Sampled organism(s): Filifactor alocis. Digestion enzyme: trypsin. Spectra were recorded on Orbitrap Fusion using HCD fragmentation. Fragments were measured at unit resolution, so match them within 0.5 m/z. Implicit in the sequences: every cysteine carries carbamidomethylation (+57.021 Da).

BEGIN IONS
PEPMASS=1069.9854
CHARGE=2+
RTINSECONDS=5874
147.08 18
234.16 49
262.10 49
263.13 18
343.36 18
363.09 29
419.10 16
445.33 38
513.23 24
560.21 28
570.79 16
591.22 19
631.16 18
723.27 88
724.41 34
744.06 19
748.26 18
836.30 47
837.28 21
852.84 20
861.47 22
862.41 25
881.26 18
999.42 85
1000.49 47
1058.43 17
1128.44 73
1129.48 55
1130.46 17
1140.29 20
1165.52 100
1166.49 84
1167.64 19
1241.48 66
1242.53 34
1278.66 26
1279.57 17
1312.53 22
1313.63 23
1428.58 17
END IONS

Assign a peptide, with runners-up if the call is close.
NFTDSM[Oxidation]DALEYLYDQAVK
Estimated confidence: 0.99

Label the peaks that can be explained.
y1 147.08
a2 234.16
b2 262.10
b3 363.09
y4 445.33
y5 560.21
y6 723.27
y6 iso1 724.41
y7 836.30
y7 iso1 837.28
b8-NH3 881.26
y8 999.42
y8 iso1 1000.49
y9 1128.44
y9 iso1 1129.48
b10 1140.29
y10 1241.48
y10 iso1 1242.53
y11 1312.53

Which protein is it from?
UspA domain-containing protein (HMPREF0389_00492, D6GSD4), residues 44 to 61.

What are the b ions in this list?
b2, b3 and b10.

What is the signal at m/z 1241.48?
The ion at m/z 1241.48 is y10, corresponding to the last 10 residues (LEYLYDQAVK), charge 1+.

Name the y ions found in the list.
y1, y4, y5, y6, y7, y8, y9, y10 and y11.